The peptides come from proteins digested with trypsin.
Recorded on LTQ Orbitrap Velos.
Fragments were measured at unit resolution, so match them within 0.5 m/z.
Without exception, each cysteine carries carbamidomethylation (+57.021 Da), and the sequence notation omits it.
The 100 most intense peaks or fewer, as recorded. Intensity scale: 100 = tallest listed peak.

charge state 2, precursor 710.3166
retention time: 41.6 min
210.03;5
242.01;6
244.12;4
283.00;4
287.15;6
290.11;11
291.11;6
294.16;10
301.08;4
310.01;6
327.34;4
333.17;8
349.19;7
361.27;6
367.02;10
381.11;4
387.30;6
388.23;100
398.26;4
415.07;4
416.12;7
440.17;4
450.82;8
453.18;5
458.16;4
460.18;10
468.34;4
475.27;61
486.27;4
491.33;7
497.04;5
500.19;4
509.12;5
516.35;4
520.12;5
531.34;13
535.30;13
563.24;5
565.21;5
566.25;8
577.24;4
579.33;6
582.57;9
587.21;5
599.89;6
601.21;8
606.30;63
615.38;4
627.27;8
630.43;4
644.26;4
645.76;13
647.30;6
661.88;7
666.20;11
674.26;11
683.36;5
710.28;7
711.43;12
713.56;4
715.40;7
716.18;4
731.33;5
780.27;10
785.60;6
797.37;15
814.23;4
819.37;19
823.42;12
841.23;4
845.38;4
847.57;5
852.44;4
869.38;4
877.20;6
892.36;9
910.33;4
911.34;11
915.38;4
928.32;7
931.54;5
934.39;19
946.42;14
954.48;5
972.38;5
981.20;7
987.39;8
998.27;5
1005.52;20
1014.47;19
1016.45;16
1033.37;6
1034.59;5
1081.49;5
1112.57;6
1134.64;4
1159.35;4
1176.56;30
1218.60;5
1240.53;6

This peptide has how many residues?
A total of 14 residues.

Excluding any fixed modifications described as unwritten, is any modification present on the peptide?
Modifications to report: none.

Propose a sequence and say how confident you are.
DQGNADNVMSPGSK (prob. 99%)

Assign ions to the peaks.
{"244.12": "b2+", "301.08": "b3+", "388.23": "y4+", "415.07": "b4+", "475.27": "y5+", "486.27": "b5+", "601.21": "b6+", "606.30": "y6+", "715.40": "b7+", "797.37": "b8-NH3+", "819.37": "y8+", "928.32": "b9-NH3+", "934.39": "y9+", "987.39": "y10-H2O+", "1005.52": "y10+", "1014.47": "b10-H2O+", "1176.56": "y12+"}